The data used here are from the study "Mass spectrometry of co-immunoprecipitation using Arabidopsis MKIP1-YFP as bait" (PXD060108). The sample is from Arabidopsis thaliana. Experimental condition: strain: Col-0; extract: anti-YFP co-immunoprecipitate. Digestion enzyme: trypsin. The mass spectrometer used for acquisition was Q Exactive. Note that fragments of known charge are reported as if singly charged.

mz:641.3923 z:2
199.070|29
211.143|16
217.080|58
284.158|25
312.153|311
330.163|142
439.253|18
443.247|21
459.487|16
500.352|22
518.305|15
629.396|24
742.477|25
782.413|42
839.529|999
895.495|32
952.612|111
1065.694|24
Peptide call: DTLLPLEVLLR (99%)
Mods: none | Precursor mass error: -0.3 ppm | Observed mass: 1280.770 Da | Order taken from the database: D1-T2, V8-R11
Explained peaks:
b2-H2O 199.070
internal-LP 211.143
b2 217.080
b3-H2O 312.153
b3 330.163
internal-PLEV 439.253
b4 443.247
y4 500.352
y5 629.396
y6 742.477
y7 839.529
y8 952.612
y9 1065.694